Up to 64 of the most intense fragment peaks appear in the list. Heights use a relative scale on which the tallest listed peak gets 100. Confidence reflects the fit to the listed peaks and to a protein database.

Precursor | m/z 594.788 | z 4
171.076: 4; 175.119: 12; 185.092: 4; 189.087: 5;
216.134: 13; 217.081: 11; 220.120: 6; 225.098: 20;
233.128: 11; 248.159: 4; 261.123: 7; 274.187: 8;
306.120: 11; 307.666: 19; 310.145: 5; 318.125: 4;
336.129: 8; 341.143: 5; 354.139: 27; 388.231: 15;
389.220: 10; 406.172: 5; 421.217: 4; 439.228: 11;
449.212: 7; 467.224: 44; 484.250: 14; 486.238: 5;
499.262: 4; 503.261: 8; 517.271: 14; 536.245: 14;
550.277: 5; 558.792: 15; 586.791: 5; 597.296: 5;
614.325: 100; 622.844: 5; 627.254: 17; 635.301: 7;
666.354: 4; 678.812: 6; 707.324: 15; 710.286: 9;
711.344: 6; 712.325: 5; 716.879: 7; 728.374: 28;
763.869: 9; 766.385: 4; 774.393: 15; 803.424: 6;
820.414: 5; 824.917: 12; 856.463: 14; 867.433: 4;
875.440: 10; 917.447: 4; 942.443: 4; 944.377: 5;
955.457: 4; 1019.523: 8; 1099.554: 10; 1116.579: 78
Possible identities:
* HSEIC(cam)TTDTSKPYKNPENVR (confidence 99%)
Modifications: carbamidomethylation on C5
Formula: C99H158N30O36S
Matched intensity: 81%
Cleavages seen: 18 of 19
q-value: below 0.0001
Measured neutral mass: 2375.123 Da
Residues the ladder does not order: H1-S2
Identified fragments:
  175.12 y1
  274.19 y2
  388.23 y3
  517.27 y4
  614.33 y5
  307.67 y5²⁺
  728.37 y6
  856.46 y7
  1019.52 y8
  1116.58 y9
  558.79 y9²⁺
  622.84 y10²⁺
  666.35 y11²⁺
  716.88 y12²⁺
  774.39 y13²⁺
  824.92 y14²⁺
  550.28 y14³⁺
  875.44 y15²⁺
  955.46 y16²⁺
  225.10 b2
  354.14 b3
  467.22 b4
  627.25 b5
  944.38 b8
  499.26 y4-H2O
  597.30 y5-NH3
  711.34 y6-NH3
  1099.55 y9-NH3
  336.13 b3-H2O
  449.21 b4-H2O
  710.29 b6-H2O
  406.17 b7-H2O²⁺
  439.23 a4
  171.08 int(TS-H2O)
  189.09 int(TS)
  216.13 int(SK)
  217.08 int(SE)
  233.13 int(PY-CO)
  261.12 int(PY)
  341.14 int(NPE)
  389.22 int(KPY)
  503.26 int(PYKN)

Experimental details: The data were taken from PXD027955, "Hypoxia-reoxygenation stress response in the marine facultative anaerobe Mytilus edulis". The biological source of the sample is Mytilus edulis. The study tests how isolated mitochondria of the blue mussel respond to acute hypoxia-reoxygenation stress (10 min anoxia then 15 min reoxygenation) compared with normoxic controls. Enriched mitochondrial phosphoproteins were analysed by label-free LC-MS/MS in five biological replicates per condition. Protease: trypsin. Mass spectrometer used: Q Exactive.